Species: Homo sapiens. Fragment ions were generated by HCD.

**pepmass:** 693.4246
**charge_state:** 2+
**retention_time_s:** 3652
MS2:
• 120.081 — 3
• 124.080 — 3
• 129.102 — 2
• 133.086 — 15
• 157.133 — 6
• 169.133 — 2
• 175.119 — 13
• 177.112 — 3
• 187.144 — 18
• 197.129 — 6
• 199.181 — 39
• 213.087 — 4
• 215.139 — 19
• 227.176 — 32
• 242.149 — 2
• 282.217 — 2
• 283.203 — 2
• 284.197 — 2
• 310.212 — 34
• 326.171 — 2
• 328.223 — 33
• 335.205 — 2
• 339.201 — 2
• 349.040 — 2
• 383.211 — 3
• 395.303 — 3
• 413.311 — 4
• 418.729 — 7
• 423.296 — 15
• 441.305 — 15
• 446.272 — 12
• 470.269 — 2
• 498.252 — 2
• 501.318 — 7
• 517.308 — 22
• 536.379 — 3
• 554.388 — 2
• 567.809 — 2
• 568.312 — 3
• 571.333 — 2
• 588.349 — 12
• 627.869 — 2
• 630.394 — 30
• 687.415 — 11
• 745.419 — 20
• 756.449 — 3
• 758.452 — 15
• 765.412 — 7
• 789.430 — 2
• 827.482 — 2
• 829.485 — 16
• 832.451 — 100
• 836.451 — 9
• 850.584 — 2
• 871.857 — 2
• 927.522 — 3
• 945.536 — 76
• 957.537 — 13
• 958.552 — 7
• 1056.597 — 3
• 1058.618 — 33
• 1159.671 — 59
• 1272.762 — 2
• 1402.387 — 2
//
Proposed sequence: ILTLLSDIASALR (confident)
Modified residues: none | Elemental formula: C62H112N16O19 | Monoisotopic mass: 1384.8290 Da | Precursor mass error: +4.1 ppm | Explained intensity: 76% | Taxon: Homo sapiens | Order taken from the database: S10-L12
Peak labels: {"175.119": "y1", "187.144": "internal LT-CO", "197.129": "internal LT-H2O", "199.181": "a2", "215.139": "internal LT", "227.176": "b2", "310.212": "b3-H2O", "328.223": "b3", "413.311": "a4", "423.296": "b4-H2O", "441.305": "b4", "446.272": "y4", "517.308": "y5", "536.379": "b5-H2O", "554.388": "b5", "571.333": "y11-H2O²⁺", "627.869": "y12-H2O²⁺", "630.394": "y6", "745.419": "y7", "756.449": "b7", "832.451": "y8", "927.522": "y9-H2O", "945.536": "y9", "1058.618": "y10", "1159.671": "y11", "1272.762": "y12"}